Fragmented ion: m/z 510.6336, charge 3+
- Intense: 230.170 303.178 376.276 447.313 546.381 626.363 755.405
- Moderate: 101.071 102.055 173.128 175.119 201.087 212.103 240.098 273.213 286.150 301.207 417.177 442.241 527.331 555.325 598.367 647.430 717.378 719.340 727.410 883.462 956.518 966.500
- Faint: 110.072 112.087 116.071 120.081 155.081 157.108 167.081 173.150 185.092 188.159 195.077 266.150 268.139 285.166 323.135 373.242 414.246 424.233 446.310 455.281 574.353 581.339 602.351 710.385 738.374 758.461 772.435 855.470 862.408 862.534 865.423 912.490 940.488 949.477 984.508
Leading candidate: RPSTIAEQTVAK[TMT6plex], 99%
Calculated mass: 1528.8776 Da
Backbone bonds with an ion: 8 of 11
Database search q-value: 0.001
Protein match: Serine/threonine-protein kinase SIK2 (SIK2, Q9H0K1)
Protein's organism: Homo sapiens
Observed mass: 1528.879 Da
Assignments: 447.313 y2; 230.170 whole tag; 376.276 y1; 626.363 b6; 755.405 b7; 546.381 y3; 555.325 b5; 727.410 a7; 598.367 a6; 647.430 y4; 966.500 b9-18; 527.331 a5; 102.055 immonium E; 442.241 b4; 101.071 immonium Q; 883.462 b8; 956.518 a9; 201.087 AE internal; 855.470 a8; 167.081 PS-18 internal; 112.087 immonium R-17; 758.461 y5-17; 984.508 b9; 738.374 b7-17; 424.233 b4-18; 185.092 PS internal; 414.246 a4

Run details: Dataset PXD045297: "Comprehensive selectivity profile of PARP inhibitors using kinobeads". Biological source: Homo sapiens. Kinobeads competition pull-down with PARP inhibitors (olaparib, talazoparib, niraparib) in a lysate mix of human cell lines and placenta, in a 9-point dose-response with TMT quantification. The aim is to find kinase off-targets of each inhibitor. Sample details: material: lysate mix of HEK293, K-562, HepG2 cells and placenta; method: kinobeads pull-down, TMT labelled. Protease: trypsin.